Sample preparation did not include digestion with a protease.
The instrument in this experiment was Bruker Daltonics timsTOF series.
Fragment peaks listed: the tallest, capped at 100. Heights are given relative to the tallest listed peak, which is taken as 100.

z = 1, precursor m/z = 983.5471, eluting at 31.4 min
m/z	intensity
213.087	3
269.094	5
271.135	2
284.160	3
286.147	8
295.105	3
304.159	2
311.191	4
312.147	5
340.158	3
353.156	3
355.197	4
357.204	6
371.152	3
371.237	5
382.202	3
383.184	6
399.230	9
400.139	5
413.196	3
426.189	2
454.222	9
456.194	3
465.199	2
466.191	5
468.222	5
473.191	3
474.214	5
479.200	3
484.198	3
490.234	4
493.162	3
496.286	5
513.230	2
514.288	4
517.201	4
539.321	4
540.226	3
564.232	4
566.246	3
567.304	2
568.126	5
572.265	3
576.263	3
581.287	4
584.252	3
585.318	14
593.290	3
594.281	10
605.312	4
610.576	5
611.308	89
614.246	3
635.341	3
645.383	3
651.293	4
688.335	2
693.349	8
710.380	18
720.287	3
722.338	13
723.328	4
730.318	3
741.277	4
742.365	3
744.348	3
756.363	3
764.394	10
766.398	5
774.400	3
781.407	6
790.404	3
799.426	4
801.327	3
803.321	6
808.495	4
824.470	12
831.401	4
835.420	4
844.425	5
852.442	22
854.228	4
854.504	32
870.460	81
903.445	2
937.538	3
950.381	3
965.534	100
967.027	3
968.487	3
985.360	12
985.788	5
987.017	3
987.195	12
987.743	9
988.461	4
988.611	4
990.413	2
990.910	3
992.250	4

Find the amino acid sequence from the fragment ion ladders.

The 1+ precursor at m/z 983.5471 corresponds to a neutral mass of 982.540 Da.

b ladder, read from the N-terminal end, beginning with a proton (1.007):
b2 286.147: +285.140 = perhaps E + R, or V + W (order unknown)
b3 399.230: +113.083 = L/I
b4 496.286: +97.056 = P
b5 611.308: +115.022 = D
b6 710.380: +99.072 = V
b7 781.407: +71.027 = A
b8 852.442: +71.035 = A
Taking water and the last b ion from MH+ leaves 113.09 = L/I

Result: [285.140 Da]LPDVAAL, incomplete where a mass is shown. L = Leu or Ile.

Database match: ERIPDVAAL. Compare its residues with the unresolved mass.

285.140 = ER (calculated 285.144)
Peptide mass: 982.545 Da (calculated).

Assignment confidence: secure, 99%
Peak assignments:
965.534,p-H2O
611.308,b5
854.504,y8
852.442,b8
710.380,b6
585.318,y6
764.394,b7-NH3
594.281,b5-NH3
399.230,b3
454.222,internal PDVAA
693.349,b6-NH3
286.147,b2
383.184,internal PDVA
781.407,b7
371.237,a3
312.147,internal PDV
496.286,b4
835.420,b8-NH3
593.290,b5-H2O
213.087,internal PD
567.304,y6-H2O